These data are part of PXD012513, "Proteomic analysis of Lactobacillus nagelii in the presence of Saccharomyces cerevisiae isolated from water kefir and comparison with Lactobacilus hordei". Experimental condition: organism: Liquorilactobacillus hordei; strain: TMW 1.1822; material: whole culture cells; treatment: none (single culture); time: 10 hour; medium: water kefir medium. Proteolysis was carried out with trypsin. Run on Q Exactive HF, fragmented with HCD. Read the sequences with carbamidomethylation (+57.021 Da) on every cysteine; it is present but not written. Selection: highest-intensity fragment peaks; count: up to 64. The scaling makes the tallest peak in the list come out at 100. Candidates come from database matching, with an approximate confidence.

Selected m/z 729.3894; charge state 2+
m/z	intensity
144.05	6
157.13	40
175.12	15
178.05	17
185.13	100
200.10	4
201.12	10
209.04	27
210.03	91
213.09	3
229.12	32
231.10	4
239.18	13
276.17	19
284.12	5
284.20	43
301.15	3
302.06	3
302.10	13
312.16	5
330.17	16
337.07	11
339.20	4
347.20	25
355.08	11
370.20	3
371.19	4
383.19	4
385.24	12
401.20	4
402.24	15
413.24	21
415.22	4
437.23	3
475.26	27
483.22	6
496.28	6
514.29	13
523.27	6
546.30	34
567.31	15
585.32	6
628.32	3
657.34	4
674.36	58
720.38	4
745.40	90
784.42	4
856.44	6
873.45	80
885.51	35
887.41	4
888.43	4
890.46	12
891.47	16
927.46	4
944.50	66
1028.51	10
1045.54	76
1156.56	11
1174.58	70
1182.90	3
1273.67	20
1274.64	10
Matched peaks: 157.13: a2, 175.12: y1, 185.13: b2, 200.10: int. AQ, 201.12: int. VE-CO, 213.09: int. ET-H2O, 229.12: int. VE, 231.10: int. ET, 276.17: y2, 284.20: b3, 301.15: int. TAQ, 312.16: int. VET-H2O, 330.17: int. VET, 347.20: y3, 385.24: a4, 401.20: int. VETA, 413.24: b4, 437.23: y8^2, 475.26: y4, 496.28: b5-H2O, 514.29: b5, 523.27: y10^2, 546.30: y5, 567.31: b6-H2O, 585.32: b6, 628.32: y12-H2O^2, 657.34: y6-NH3, 674.36: y6, 720.38: precursor-H2O^2, 745.40: y7, 784.42: b8, 856.44: y8-NH3, 873.45: y8, 927.46: y9-NH3, 944.50: y9, 1028.51: y10-NH3, 1045.54: y10, 1156.56: y11-H2O, 1174.58: y11, 1273.67: y12
Match: ALVETAQAQAQATR
Reliability: 0.99
PTMs: none
Calculated mass: 1456.7634 Da
Explained intensity: 75%
Bond coverage: 12 of 13
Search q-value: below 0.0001
Protein: Paraslipin (BSQ49_10490, A0A3Q8CAJ9)
Measured neutral mass: 1456.764 Da